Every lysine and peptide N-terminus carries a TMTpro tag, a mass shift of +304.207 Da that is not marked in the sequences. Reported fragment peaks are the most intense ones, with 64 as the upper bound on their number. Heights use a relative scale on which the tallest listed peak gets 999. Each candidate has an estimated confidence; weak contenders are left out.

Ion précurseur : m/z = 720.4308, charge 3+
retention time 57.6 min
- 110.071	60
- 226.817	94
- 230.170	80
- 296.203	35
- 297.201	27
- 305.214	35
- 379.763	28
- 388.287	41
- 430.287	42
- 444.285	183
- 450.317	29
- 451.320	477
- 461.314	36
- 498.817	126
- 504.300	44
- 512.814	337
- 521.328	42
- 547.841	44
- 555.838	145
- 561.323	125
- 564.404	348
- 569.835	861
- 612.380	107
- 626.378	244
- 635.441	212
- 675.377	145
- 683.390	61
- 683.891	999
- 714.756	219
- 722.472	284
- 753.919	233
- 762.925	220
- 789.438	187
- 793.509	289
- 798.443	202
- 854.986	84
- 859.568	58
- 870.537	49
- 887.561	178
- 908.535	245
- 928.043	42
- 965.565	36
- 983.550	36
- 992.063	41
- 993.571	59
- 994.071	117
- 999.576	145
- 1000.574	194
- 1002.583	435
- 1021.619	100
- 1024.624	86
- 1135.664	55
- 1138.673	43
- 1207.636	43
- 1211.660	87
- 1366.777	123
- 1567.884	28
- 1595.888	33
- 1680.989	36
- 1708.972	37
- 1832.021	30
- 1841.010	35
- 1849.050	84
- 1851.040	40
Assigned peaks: imm H (110.07) | intact tag (305.21) | b4++ (379.76) | b5++ (444.29) | y1 (451.32) | b1 (461.31) | b6-NH3++ (504.30) | b6++ (512.81) | b7-NH3++ (561.32) | y2 (564.40) | b7++ (569.84) | b8++ (626.38) | y3 (635.44) | b9-NH3++ (675.38) | b9++ (683.89) | prec-NH3+++ (714.76) | y4 (722.47) | b11-H2O++ (753.92) | b11++ (762.93) | b12-H2O++ (789.44) | y5 (793.51) | b12++ (798.44) | b13++ (854.99) | a5 (859.57) | b5-NH3 (870.54) | b5 (887.56) | y6 (908.54) | y7 (1021.62) | b6 (1024.62) | y8 (1135.66) | b7 (1138.67) | b9 (1366.78) | y12-H2O (1567.88) | b12 (1595.89) | b13 (1708.97)
Peptide call: RLLAEHNLDASAIK
Confidence in the match: 99%
Calculated mass: 2158.2719 Da
Precursor error: -0.6 ppm
Cleavages seen: 11 of 13
Measured neutral mass: 2158.271 Da
Order not shown by the fragments: L2-A4

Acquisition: Proteins were cut into peptides with trypsin. Recorded on Orbitrap Fusion Lumos.